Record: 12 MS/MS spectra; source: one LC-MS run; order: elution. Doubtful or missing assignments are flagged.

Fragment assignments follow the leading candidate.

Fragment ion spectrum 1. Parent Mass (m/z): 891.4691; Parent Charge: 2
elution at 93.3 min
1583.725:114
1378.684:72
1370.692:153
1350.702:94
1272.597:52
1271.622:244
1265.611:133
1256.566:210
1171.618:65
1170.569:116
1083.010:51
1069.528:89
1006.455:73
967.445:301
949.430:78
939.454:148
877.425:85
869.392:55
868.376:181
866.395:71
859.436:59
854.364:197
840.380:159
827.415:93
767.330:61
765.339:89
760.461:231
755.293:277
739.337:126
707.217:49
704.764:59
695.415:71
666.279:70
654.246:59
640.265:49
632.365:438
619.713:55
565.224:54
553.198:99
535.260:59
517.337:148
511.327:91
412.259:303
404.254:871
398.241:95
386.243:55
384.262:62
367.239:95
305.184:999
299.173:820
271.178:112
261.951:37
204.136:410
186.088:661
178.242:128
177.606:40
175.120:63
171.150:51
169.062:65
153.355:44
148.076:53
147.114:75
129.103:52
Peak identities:
  147.114 y1+ +K
  204.136 y2+ +G
  305.184 y3+ +T
  404.254 y4+ +V
  517.337 y5+ +I
  632.365 y6+ +D
  760.461 y7+ +K
  1069.528 y10+ +TGC[+47.9847]
  1170.569 y11+ +T
  1271.622 y12+ +T
  1370.692 y13+ +V
  186.088 b2+ +AN
  299.173 b3+ +I
  412.259 b4+ +I
  511.327 b5+ +V
  1265.611 b12+
  129.103 y1-H2O+
  386.243 y4-H2O+
  169.062 b2-NH3+
  695.415 b7-H2O+
  271.178 a3+
  384.262 a4+
Putative IDs:
1. ANIIVTTTGC[+47.9847]KDIVTGK, 0.85
Mods: trioxidation on C10 | Calculated mass: 1780.9241 Da | Precursor error: -0.2 ppm | Protein: Adenosylhomocysteinase (ahcy-1, P27604)

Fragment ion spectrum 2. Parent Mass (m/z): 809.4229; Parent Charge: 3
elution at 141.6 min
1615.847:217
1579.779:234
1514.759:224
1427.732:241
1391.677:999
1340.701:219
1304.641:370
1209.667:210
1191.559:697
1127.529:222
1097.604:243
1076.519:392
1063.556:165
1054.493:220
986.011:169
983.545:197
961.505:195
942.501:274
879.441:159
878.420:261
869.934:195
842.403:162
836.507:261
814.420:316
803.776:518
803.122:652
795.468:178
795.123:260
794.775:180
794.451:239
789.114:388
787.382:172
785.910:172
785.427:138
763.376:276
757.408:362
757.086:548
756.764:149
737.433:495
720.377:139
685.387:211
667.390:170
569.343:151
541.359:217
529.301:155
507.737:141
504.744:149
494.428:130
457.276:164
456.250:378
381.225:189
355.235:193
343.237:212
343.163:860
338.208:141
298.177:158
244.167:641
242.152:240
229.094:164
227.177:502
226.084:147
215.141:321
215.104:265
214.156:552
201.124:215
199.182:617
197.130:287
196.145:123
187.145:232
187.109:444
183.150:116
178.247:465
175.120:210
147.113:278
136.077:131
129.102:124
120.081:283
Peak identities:
  147.113 y1+ +K
  244.167 y2+ +P
  381.225 y3+ +H
  737.433 y7+
  836.507 y8+ +V
  1097.604 y10+ +NF
  1340.701 y12+ +N[+0.9840]Q
  1427.732 y13+ +S
  986.011 y18++
  215.104 b2+ +DV
  343.163 b3+ +Q
  456.250 b4+ +I
  129.102 y1-H2O+
  187.109 a2+
  355.235 internal QII
  120.081 imm(F)
Putative IDs:
1. DVQIILESTSN[+0.9840]QNFVGSIVHPK, 0.80
2. DVQIILESTSNQN[+0.9840]FVGSIVHPK, 0.10
3. DVQIILESTSNQ[+0.9840]NFVGSIVHPK, 0.05
Protein: Staphylococcal nuclease domain-containing protein 1 (tsn-1, Q19328)

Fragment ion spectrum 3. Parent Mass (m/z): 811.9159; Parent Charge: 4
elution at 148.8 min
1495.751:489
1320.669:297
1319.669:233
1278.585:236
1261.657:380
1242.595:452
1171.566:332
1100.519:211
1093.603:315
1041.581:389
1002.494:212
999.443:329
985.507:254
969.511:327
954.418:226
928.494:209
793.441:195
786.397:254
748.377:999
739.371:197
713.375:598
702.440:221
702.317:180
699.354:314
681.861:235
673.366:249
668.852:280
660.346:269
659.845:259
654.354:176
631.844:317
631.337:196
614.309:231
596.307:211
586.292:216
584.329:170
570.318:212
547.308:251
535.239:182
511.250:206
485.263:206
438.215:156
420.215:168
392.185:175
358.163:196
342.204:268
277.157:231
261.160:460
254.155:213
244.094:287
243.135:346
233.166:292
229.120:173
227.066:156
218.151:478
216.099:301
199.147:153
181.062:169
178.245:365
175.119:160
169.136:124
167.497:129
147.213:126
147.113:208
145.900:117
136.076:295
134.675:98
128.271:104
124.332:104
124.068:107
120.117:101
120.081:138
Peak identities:
  147.113 y1+ +K
  218.151 y2+ +A
  420.215 y4+ +SN[+0.9840]
  535.239 y5+ +D
  985.507 y9+
  1100.519 y10+ +D
  1171.566 y11+ +A
  586.292 y11++
  1242.595 y12+ +A
  1495.751 y15+ +PGV
  748.377 y15++
  244.094 b2+ +QD
  668.852 b12++
  739.371 y15-H2O++
  227.066 b2-NH3+
  928.494 b9-NH3+
  1041.581 b10-NH3+
  1319.669 b12-NH3+
  659.845 b12-H2O++
  660.346 b12-NH3++
  216.099 a2+
  392.185 internal LYD
  511.250 internal PGVAAD
  136.076 imm(Y)
  1320.669 b12-NH3+ 13C
Putative IDs:
1. QDPLVAHLALYDVVNTPGVAADLSHIDSN[+0.9840]AK, 0.90
Mods: deamidation on N29 | Calculated mass: 3243.6412 Da | Precursor error: -2.1 ppm | Protein: Malate dehydrogenase, mitochondrial (mdh-2, O02640)

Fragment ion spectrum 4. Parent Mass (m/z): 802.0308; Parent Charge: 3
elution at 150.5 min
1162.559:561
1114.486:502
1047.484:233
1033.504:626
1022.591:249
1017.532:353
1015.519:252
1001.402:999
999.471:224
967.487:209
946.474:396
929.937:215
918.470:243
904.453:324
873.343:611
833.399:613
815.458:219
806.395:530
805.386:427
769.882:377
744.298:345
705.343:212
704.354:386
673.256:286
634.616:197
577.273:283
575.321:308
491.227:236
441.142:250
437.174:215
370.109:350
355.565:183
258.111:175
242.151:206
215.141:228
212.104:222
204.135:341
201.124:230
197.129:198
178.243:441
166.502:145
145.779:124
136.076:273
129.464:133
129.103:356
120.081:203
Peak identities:
  204.135 y2+ +GK
  704.354 y6+
  833.399 y7+ +E
  946.474 y8+ +L
  1033.504 y9+ +S
  1162.559 y10+ +E
  999.471 y17++
  673.256 b5+
  744.298 b6+ +A
  873.343 b7+ +E
  437.174 b7++
  1001.402 b8+ +Q
  1114.486 b9+ +L
  129.103 y1-H2O+
  201.124 internal SL
  242.151 internal QL
  258.111 internal EQ
  136.076 imm(Y)
Putative IDs:
1. N[+0.9840]YQHEAEQLQESLEEEIEGK, 0.90
Mods: deamidation on N1 | Calculated mass: 2403.0714 Da | Precursor error: -0.3 ppm | Protein: Myosin-4 (unc-54, P02566)

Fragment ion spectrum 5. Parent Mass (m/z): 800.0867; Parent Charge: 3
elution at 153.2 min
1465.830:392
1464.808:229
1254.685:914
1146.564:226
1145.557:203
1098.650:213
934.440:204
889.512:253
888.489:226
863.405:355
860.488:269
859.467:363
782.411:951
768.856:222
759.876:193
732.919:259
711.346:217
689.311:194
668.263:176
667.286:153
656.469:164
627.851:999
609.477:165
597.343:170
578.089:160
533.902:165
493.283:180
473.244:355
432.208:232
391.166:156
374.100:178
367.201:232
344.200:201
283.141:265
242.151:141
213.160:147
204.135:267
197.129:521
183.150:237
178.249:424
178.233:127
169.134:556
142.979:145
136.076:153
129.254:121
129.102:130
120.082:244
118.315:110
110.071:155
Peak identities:
  204.135 y2+ +GK
  367.201 y3+ +Y
  859.467 y7+
  1254.685 y11+
  627.851 y11++
  1464.808 y13+ +PL
  732.919 y13++
  197.129 b2+ +PV
  344.200 b3+ +F
  473.244 b4+ +E
  863.405 b7+ +FNE
  934.440 b8+ +A
  129.102 y1-H2O+
  169.134 a2+
  242.151 internal QI
  283.141 internal PGQ
  391.166 internal EFN
  493.283 internal IHEL
  110.071 imm(H)
  120.082 imm(F)
  136.076 imm(Y)
Putative IDs:
1. PVFEFNEAPLPGQIHELLYGK, 0.90
Mods: none | Calculated mass: 2397.2369 Da | Precursor error: +0.6 ppm | Protein: RNA helicase (ddx-17, Q9XUW5)

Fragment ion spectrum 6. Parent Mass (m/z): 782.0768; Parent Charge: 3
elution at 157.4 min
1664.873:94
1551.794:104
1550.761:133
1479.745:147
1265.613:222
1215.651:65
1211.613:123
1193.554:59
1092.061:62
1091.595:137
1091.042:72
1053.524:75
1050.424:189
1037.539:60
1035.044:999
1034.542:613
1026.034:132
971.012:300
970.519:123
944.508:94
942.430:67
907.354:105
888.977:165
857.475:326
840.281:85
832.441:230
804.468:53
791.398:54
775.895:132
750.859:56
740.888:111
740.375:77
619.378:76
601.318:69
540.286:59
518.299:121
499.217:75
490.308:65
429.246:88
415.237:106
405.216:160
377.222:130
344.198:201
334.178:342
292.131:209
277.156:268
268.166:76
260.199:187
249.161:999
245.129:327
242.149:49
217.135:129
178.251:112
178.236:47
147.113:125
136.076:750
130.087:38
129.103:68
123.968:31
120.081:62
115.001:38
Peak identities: nothing assigned
Putative IDs: unidentified

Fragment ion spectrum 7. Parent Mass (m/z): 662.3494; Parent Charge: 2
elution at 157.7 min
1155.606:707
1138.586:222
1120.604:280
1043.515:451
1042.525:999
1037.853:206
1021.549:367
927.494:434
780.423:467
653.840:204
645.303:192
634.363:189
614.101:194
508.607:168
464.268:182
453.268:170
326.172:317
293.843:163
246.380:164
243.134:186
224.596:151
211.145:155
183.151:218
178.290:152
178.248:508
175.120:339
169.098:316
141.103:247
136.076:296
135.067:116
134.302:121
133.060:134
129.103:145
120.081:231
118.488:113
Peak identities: nothing assigned
Putative IDs: none found

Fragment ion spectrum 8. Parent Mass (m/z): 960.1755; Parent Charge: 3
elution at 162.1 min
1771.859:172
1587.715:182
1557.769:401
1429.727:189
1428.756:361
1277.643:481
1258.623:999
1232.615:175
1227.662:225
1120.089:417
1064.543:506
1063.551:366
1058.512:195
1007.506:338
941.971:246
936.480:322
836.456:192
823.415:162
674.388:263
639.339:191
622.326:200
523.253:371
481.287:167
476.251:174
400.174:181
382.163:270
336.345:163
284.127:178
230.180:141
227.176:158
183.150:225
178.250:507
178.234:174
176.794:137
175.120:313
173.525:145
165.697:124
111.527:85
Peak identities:
  175.120 y1+ +R
  476.251 y4+ +SVD
  674.388 y6+ +VV
  936.480 y8+ +FD
  1064.543 y9+ +Q
  1258.623 y11+ +GH
  1557.769 y14+ +EGI
  1771.859 y16+ +DV
  1063.551 y19++ +LLQ
  1120.089 y20++ +I
  639.339 b7+
  523.253 b6-NH3+
  622.326 b7-NH3+
  227.176 internal IL
Putative IDs:
1. SAGPINVILLQDVEGIGHQFDVVSVDR via the M+1 peak, 0.90
Mods: none | Calculated mass: 2876.5032 Da | Protein: Large ribosomal subunit protein bL9m (mrpl-9, Q95X39)

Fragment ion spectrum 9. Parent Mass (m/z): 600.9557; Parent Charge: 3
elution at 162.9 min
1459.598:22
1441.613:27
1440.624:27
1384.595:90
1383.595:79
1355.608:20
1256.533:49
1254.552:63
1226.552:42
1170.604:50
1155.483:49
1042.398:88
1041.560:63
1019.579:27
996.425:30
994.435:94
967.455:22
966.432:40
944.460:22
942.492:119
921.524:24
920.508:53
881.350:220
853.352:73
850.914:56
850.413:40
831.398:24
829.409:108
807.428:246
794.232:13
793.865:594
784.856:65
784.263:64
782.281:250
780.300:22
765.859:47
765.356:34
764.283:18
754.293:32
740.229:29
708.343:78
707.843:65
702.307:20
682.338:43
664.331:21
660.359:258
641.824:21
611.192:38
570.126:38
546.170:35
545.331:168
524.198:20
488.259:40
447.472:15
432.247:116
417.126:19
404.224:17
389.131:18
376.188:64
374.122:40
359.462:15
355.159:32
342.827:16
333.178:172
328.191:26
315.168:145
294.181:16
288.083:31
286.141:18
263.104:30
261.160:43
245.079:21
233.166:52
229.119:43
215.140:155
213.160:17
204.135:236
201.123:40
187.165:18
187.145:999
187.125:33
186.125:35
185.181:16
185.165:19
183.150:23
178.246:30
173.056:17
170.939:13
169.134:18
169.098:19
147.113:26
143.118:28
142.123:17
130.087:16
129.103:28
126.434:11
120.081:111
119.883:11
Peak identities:
  147.113 y1+ +K
  204.135 y2+ +G
  333.178 y3+ +E
  432.247 y4+ +V
  545.331 y5+ +L
  660.359 y6+ +D
  807.428 y7+ +F
  920.508 y8+ +L
  1019.579 y9+ +V
  1170.604 y10+ +E[+21.9819]
  707.843 y12++ +DE
  765.356 y13++ +D
  793.865 y14++ +G
  850.413 y15++ +L
  215.140 b2+ +TL
  782.281 b7+
  881.350 b8+ +V
  994.435 b9+ +L
  1256.533 b11+ +FD
  129.103 y1-H2O+
  130.087 y1-NH3+
  186.125 y2-H2O+
  315.168 y3-H2O+
  784.856 y14-H2O++
  187.145 a2+
  754.293 a7+
  853.352 a8+
  173.056 internal GD
  185.165 internal VL-CO
  201.123 internal DL-CO
  213.160 internal VL
  229.119 internal DL
  233.166 internal LF-CO
  245.079 internal DE
  261.160 internal LF
  263.104 internal FD
  286.141 internal LGD
  288.083 internal GDD
  328.191 internal DLV
  376.188 internal LFD
  417.126 internal GDDE
  120.081 imm(F)
  708.343 y12++ 13C
  765.859 y13++ 13C
  850.914 y15++ 13C
Putative IDs:
1. TLGDDEEVLFDLVEGK plus a sodium ion in place of a proton (+21.982 Da), site not determined, 0.90
Protein: CSD domain-containing protein (cey-2, P91306)

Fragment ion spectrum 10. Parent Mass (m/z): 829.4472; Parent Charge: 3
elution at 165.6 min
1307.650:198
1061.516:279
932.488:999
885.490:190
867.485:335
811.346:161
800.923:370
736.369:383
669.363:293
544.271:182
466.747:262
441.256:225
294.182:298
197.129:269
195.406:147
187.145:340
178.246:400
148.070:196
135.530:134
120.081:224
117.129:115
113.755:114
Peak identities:
  736.369 y6+
  932.488 y8+ +PV
  466.747 y8++
  1061.516 y9+ +E
  1307.650 y11+ +FV
  800.923 y14++ +PPV
  885.490 b8+
  197.129 b2-H2O+
  867.485 b8-H2O+
  187.145 a2+
  294.182 internal PPV
  669.363 internal PPVFVE
  120.081 imm(F)
Putative IDs:
1. TLTLDVLEPPVFVEPVFEANQK via the M+1 peak, 0.60

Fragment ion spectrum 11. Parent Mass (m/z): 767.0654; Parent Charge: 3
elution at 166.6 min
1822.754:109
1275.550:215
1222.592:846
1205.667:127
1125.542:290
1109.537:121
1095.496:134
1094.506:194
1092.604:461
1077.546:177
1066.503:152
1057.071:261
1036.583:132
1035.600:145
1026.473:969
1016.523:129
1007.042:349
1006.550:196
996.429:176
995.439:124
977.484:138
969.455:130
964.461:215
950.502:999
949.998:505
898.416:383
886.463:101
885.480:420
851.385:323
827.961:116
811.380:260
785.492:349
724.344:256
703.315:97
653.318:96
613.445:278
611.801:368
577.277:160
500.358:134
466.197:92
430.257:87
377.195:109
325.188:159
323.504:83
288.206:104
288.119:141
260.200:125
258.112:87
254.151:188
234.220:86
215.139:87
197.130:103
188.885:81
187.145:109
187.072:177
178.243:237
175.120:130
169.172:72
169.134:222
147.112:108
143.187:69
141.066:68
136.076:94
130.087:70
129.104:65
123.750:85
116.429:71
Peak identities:
  175.120 y1+ +R
  288.206 y2+ +L
  500.358 y4+ +LV
  613.445 y5+ +I
  785.492 y7+ +GD
  1035.600 y9+ +SY
  1092.604 y10+ +G
  885.480 y16++
  949.998 y17++ +E
  1006.550 y18++ +L
  1057.071 y19++ +T
  187.072 b2+ +GE
  288.119 b3+ +T
  995.439 b9+
  1094.506 b10+ +V
  1066.503 a10+
  466.197 internal D[+21.9819]TVQ
  136.076 imm(Y)
  950.502 y17++ 13C
Putative IDs:
1. GETLEDTVQVLGSYGDILVLR plus a sodium ion in place of a proton (+21.982 Da), site not determined, 0.90
Protein: Multifunctional protein pyr-1 (pyr-1, Q18990)

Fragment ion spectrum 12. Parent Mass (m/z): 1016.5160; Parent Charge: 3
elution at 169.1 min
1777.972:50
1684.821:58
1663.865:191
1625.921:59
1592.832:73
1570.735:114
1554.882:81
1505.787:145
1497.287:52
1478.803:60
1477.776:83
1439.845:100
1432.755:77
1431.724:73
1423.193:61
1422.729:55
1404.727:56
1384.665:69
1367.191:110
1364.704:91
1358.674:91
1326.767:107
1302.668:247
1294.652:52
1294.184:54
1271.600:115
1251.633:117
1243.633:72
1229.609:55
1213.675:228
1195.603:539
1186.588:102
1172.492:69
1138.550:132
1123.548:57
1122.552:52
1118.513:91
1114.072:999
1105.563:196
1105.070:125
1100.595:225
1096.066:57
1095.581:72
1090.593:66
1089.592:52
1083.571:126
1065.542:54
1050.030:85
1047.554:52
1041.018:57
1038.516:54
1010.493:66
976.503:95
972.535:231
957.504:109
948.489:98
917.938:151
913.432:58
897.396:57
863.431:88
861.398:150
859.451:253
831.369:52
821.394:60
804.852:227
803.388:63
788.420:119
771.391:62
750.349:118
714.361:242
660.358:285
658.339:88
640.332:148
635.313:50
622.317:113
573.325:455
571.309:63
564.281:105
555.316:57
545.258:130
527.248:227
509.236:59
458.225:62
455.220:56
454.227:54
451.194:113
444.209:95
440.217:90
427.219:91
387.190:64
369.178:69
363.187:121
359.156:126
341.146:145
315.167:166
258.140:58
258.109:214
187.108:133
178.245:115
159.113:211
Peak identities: nothing assigned
Putative IDs: unknown

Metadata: The biological material was derived from Caenorhabditis elegans. Conditions of this sample: material: whole body; genotype: wild type; treatment: Pseudomonas lurida MYb11; time: 12 h post L4 (young adult); medium: peptone-free medium plates. Digestion: trypsin. The instrument was Orbitrap Fusion Lumos, and the fragmentation method was HCD.